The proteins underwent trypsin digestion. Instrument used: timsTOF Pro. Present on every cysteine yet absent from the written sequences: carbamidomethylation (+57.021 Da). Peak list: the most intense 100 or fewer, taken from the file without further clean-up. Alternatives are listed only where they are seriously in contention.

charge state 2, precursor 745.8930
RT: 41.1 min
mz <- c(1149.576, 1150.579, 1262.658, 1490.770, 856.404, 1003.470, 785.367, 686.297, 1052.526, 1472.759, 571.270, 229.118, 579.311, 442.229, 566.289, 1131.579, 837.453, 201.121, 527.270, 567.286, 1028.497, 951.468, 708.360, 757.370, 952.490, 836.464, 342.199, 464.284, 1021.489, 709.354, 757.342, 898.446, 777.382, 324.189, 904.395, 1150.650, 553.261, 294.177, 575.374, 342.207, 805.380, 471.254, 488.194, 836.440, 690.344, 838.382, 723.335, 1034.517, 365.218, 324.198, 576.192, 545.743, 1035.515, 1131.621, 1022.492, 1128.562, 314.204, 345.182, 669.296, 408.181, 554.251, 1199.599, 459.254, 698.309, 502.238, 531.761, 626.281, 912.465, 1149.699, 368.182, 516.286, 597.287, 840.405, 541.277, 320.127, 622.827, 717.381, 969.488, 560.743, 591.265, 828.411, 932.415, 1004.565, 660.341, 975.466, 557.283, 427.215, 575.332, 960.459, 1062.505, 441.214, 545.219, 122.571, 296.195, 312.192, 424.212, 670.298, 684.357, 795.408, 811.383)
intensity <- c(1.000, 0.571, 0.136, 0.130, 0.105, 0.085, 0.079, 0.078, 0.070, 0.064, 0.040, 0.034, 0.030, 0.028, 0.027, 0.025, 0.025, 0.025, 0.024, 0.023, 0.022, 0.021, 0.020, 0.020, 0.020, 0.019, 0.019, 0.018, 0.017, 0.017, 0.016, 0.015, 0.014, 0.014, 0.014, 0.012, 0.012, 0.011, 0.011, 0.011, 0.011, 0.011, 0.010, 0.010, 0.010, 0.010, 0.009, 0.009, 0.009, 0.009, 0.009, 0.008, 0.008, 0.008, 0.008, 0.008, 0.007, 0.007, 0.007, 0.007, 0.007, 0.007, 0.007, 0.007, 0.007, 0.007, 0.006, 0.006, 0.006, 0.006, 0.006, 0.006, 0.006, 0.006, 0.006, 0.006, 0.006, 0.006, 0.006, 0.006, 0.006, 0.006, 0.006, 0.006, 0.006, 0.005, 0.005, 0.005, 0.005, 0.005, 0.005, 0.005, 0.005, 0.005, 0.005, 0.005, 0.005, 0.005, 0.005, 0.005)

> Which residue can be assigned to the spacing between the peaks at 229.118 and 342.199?
The spacing comes out at 113.081. That corresponds to leucine or isoleucine (L/I), residue mass 113.084.

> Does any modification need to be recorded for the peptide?
None.

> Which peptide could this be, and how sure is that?
EVIPTDKEDVAFK
ID confidence: 99%

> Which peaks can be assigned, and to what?
201.121 = a2, 229.118 = b2, 294.177 = y2, 312.192 = IPT internal, 314.204 = a3, 324.189 = b3-H2O, 342.199 = b3, 365.218 = y3, 427.215 = IPTD internal, 442.229 = PTDK internal, 464.284 = y4, 488.194 = DKED internal, 566.289 = y10-H2O^2, 571.270 = PTDKE internal, 579.311 = y5, 622.827 = y11-H2O^2, 686.297 = PTDKED internal, 690.344 = y6-H2O, 708.360 = y6, 836.440 = y7, 912.465 = b8, 951.468 = y8, 1034.517 = y9-H2O, 1035.515 = y9-H2O isotope, 1052.526 = y9, 1131.579 = y10-H2O, 1149.576 = y10, 1150.579 = y10 isotope, 1262.658 = y11, 1490.770 = p